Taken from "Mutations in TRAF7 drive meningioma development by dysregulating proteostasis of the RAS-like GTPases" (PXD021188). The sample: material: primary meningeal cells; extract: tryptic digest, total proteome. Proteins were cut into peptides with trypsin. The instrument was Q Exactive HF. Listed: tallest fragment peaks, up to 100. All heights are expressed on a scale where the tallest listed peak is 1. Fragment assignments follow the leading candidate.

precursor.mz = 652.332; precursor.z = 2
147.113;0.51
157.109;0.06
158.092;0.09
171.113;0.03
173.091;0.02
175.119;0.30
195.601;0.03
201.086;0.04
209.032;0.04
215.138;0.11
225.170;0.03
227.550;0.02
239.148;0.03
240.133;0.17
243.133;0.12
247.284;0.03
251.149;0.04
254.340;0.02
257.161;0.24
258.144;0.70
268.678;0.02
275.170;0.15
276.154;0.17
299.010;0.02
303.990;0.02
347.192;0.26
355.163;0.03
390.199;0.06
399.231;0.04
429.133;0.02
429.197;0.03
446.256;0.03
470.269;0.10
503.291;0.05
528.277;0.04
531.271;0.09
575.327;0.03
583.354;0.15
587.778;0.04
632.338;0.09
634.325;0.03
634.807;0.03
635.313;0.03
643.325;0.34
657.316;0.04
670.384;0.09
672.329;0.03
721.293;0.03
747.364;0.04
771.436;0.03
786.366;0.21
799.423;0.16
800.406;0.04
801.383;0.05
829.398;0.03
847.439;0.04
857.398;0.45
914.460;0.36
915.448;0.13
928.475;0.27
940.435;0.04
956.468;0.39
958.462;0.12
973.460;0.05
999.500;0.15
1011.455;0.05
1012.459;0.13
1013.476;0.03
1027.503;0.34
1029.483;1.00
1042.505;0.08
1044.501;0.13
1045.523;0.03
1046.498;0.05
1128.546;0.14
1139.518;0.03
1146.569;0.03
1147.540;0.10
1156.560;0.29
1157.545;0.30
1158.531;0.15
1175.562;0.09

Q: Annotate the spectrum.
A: b9 1029.48, y2-17 258.14, y1 147.11, b8 914.46, p-18^2 643.33, b10 1157.55, y2-18 257.16, b7 799.42, y2 275.17, b5 583.35, b9-17 1012.46, internal-EL 243.13, internal-EL-28 215.14, b4 470.27, y10 1147.54, b6 670.38, y3 390.20, b9-18 1011.46, internal-AE 201.09, y6 721.29, a7 771.44, b10-18 1139.52, internal-AE-28 173.09

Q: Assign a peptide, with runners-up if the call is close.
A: RIAELSEDDQK
Probability: 99%

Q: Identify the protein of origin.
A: GTP-binding protein 4 (GTPBP4, Q9BZE4), residues 295 to 305.

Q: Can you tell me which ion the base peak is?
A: The ion b9 gives the peak at m/z 1029.483; it corresponds to the first 9 residues (RIAELSEDD), charge 1+.

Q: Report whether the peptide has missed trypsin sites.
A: The missed-cleavage count is 1, with no cut after R1.

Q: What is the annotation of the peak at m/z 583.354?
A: You are looking at b5 at m/z 583.354, which corresponds to the first 5 residues (RIAEL), charge 1+.